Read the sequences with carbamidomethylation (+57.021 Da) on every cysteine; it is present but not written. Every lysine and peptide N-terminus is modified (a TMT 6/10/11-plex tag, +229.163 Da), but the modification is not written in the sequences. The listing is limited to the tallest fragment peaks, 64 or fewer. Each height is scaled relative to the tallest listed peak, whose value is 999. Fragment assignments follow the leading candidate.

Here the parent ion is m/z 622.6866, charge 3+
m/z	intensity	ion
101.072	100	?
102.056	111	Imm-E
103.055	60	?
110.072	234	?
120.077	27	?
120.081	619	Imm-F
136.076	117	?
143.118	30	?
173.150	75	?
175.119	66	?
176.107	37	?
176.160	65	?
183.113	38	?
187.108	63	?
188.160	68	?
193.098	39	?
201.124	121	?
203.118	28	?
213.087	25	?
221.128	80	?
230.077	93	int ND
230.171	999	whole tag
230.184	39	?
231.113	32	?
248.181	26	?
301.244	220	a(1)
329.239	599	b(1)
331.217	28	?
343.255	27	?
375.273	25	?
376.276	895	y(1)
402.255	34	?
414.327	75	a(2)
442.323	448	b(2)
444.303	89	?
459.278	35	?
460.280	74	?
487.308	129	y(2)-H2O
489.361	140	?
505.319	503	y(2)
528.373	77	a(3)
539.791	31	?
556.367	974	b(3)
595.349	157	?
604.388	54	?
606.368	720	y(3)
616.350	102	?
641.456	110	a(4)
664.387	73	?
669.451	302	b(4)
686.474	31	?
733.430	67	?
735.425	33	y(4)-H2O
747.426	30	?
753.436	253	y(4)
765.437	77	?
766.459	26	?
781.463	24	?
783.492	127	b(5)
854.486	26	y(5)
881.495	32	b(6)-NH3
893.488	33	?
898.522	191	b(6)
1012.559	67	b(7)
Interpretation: VINLNDNTFTEK [0.99]
Elemental formula: C77[13C]8H138N18[15N]2O26
Theoretical neutral mass: 1865.0300 Da
Explained intensity: 75%
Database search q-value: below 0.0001
Source protein: Ran GTPase-activating protein 1 (Rangap1, P46061)
Protein positions: 240-251
Observed mass: 1865.038 Da

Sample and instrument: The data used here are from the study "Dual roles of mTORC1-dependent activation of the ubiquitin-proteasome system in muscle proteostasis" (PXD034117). The sample was obtained from Mus musculus. Conditions of this sample: material: skeletal muscle. Proteins were cut into peptides with trypsin. MS used: Q Exactive HF.